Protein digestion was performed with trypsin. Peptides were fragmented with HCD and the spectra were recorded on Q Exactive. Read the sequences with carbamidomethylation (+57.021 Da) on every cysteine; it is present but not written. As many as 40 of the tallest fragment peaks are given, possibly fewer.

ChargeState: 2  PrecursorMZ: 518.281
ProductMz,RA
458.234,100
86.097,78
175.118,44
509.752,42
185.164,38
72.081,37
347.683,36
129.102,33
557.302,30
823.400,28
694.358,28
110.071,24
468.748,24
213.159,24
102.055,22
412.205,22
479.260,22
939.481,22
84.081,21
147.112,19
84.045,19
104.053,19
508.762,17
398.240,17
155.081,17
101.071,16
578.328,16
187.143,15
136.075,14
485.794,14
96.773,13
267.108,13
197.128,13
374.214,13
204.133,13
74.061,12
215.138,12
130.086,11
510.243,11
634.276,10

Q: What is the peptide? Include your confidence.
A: VLEHVPGER [almost certain, 99%]

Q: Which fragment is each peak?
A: immonium V at 72.08, immonium E-H2O at 84.05, immonium L/I at 86.10, immonium E at 102.06, immonium H at 110.07, internal-PG at 155.08, y1 at 175.12, a2 at 185.16, internal-VP at 197.13, b2 at 213.16, internal-EH at 267.11, y6++ at 347.68, y7++ at 412.21, y4 at 458.23, y8++ at 468.75, b4 at 479.26, y5 at 557.30, b5 at 578.33, y6 at 694.36, y7 at 823.40

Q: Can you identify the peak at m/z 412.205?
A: m/z 412.205 is identified as y7++, representing the last 7 residues (EHVPGER), charge 2+.

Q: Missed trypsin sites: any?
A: The peptide contains none.

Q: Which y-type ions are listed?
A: y1, y4, y5, y6, y7 and y8.

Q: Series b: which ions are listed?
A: b2, b4 and b5.